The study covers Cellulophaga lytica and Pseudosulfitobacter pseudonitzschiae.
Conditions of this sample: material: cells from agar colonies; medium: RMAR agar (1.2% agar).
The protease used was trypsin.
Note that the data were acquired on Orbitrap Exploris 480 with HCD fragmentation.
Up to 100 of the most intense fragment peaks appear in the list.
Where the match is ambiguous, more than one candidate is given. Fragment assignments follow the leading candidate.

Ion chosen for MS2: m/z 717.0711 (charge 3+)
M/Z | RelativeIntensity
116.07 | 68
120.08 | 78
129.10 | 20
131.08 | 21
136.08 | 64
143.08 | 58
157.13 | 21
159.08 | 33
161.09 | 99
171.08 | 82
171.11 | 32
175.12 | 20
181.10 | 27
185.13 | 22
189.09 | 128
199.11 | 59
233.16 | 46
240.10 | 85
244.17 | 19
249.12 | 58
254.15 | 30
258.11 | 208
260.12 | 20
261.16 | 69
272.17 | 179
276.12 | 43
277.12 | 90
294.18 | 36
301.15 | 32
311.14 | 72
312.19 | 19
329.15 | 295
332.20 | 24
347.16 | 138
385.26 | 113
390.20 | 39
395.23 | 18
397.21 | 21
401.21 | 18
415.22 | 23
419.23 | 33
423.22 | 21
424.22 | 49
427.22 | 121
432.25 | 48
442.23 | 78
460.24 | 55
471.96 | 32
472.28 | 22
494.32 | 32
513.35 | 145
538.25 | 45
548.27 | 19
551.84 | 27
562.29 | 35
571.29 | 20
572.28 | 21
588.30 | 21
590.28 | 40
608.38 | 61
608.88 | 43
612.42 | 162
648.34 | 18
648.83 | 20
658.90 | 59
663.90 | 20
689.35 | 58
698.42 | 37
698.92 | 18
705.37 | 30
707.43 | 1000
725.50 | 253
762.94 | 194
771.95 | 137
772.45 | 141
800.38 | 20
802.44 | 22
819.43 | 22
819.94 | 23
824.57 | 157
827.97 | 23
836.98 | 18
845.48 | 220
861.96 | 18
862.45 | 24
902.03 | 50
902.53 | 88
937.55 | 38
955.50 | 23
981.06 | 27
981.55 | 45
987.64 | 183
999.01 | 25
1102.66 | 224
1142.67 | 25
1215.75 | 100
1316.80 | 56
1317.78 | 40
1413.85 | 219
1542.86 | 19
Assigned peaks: 120.08 -> immonium F, 131.08 -> SA-CO internal, 136.08 -> immonium Y, 157.13 -> AL-CO internal, 159.08 -> SA internal, 161.09 -> a2, 171.08 -> b2-H2O, 171.11 -> PT-CO internal, 175.12 -> y1, 181.10 -> PT-H2O internal, 185.13 -> AL internal, 189.09 -> b2, 199.11 -> PT internal, 233.16 -> LF-CO internal, 249.12 -> FE-CO internal, 258.11 -> b3-H2O, 260.12 -> TSA internal, 261.16 -> LF internal, 272.17 -> y2, 276.12 -> b3, 277.12 -> FE internal, 294.18 -> PTL-H2O internal, 312.19 -> PTL internal, 329.15 -> b4-H2O, 332.20 -> ALF internal, 347.16 -> b4, 385.26 -> y3, 390.20 -> LFE internal, 419.23 -> SALF internal, 427.22 -> PTLD internal, 432.25 -> a5, 442.23 -> b5-H2O, 460.24 -> b5, 494.32 -> y8²⁺, 513.35 -> y4, 551.84 -> y9²⁺, 590.28 -> PTLDY internal, 608.38 -> y10²⁺, 612.42 -> y5, 658.90 -> y11²⁺, 689.35 -> PTLDYV internal, 698.42 -> y12-H2O²⁺, 698.92 -> y12-NH3²⁺, 707.43 -> y12²⁺, 725.50 -> y6, 762.94 -> y13-H2O²⁺, 771.95 -> y13²⁺, 772.45 -> y13²⁺ isotope, 824.57 -> y7, 836.98 -> y14-NH3²⁺, 845.48 -> y14²⁺, 902.03 -> y15²⁺, 902.53 -> y15²⁺ isotope, 937.55 -> y16²⁺, 981.06 -> y17²⁺, 987.64 -> y8, 1102.66 -> y9, 1215.75 -> y10, 1316.80 -> y11, 1413.85 -> y12
Top candidate: STSALFEPTLDYVIVKIPR (99%)
Modifications: none
Matched intensity: 84%
Bonds covered: 17 of 18
Protein match: Carbamoyl-phosphate synthase, large subunit (Celly_0164, F0RGH4)
Species: Cellulophaga lytica